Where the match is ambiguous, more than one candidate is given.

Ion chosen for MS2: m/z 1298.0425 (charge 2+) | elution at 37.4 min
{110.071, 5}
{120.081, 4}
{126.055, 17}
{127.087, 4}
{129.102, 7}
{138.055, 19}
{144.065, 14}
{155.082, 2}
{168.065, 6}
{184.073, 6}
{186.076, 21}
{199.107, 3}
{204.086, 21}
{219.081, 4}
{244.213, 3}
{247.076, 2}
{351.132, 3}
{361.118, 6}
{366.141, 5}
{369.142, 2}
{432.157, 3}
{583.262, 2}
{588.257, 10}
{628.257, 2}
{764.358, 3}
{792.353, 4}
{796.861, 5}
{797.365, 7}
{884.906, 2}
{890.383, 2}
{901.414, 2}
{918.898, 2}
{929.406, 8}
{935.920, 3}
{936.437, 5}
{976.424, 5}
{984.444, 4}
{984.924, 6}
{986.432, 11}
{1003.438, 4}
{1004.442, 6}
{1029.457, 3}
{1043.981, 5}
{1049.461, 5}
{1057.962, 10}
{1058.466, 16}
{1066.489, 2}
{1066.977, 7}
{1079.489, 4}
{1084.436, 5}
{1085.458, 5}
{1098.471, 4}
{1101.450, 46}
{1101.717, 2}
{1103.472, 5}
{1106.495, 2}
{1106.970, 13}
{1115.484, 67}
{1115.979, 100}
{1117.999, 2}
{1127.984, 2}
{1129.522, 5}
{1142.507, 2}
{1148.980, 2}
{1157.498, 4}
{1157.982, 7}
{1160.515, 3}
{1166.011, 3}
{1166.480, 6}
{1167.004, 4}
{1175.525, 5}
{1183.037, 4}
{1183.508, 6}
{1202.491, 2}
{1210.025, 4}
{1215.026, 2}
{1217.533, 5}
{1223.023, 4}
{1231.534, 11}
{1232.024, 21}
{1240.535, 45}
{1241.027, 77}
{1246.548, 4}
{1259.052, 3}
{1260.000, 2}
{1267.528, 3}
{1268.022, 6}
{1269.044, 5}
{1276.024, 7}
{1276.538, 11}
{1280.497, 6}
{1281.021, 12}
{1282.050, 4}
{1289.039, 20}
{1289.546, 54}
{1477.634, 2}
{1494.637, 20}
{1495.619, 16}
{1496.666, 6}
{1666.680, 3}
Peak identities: 1494.637 is y13, 1666.680 is y15 +GD, 1117.999 is y20²⁺, 1240.535 is y22²⁺ +MN, 247.076 is b2 +DM, 361.118 is b3 +N, 432.157 is b4 +A, 588.257 is b5 +R, 792.353 is b7 +GF, 929.406 is b8 +H, 986.432 is b9 +G, 1101.450 is b10 +D, 1202.491 is b11 +T, 796.861 is b14²⁺ +FSR, 984.444 is b18²⁺, 1057.962 is b19²⁺ +F, 1115.484 is b20²⁺ +D, 1166.011 is b21²⁺ +T, 1231.534 is b22²⁺ +M, 1477.634 is y13-NH3, 1166.480 is y21-NH3²⁺, 1232.024 is y22-NH3²⁺, 628.257 is b6-NH3, 1084.436 is b10-NH3, 890.383 is b16-NH3²⁺, 918.898 is b17-NH3²⁺, 1049.461 is b19-NH3²⁺, 1106.495 is b20-H2O²⁺, 1106.970 is b20-NH3²⁺, 1157.498 is b21-NH3²⁺, 1223.023 is b22-NH3²⁺, 219.081 is a2, 764.358 is a7, 901.414 is a8, 1289.039 is precursor-H2O²⁺, 1289.546 is precursor-NH3²⁺, 110.071 is Imm-H, 120.081 is Imm-F, 797.365 is b14²⁺ 13C, 1058.466 is b19²⁺ 13C, 1115.979 is b20²⁺ 13C, 1241.027 is y22²⁺ 13C
Possible identities: {"DMNARGFHGDTFSRGFGNFDTMD": "almost certain"}
Molecular formula: C110H155N33O37S2 | Theoretical neutral mass: 2594.0703 Da | Mass error: +0.1 ppm | Bond coverage: 16 of 22 | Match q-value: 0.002 | Protein: Uncharacterized protein LOC103514327 (LOC103514327, A0A1S3DB91) | Precursor neutral mass: 2594.070 Da | Order taken from the database: G6-F7, F12-R14, G15-N18

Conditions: Species sampled: Diaphorina citri. These peptides were analyzed without prior protease digestion. What were the spectra measured on? Orbitrap Fusion Lumos.